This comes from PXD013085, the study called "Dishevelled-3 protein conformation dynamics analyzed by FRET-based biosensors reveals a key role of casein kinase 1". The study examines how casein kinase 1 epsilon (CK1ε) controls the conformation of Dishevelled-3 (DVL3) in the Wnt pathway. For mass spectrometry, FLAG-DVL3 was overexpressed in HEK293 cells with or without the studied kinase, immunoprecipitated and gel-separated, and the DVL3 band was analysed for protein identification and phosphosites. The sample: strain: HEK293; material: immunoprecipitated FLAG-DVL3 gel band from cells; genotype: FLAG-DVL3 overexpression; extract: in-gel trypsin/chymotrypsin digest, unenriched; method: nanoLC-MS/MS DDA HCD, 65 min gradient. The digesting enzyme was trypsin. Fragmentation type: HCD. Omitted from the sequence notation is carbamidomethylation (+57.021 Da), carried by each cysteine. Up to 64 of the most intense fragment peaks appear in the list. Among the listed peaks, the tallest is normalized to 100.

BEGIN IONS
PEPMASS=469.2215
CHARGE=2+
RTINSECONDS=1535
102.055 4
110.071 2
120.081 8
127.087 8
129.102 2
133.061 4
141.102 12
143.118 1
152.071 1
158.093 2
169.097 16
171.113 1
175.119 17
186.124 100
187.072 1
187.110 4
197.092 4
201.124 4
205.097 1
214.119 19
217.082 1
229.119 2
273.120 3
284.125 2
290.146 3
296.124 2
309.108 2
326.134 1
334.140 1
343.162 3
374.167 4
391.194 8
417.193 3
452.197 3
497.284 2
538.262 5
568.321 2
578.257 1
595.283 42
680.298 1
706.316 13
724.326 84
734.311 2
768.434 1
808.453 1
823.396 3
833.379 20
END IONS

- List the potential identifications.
  NVEGFTDR (confident)

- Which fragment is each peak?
  102.055 immonium E, 120.081 immonium F, 158.093 y1-NH3, 175.119 y1, 186.124 a2, 187.072 int(EG), 197.092 b2-NH3, 201.124 int(VE-CO), 205.097 int(GF), 214.119 b2, 217.082 int(TD), 229.119 int(VE), 273.120 y2-NH3, 290.146 y2, 326.134 b3-NH3, 334.140 int(EGF), 343.162 b3, 374.167 y3-NH3, 391.194 y3, 538.262 y4, 578.257 y5-NH3, 595.283 y5, 706.316 y6-H2O, 724.326 y6, 823.396 y7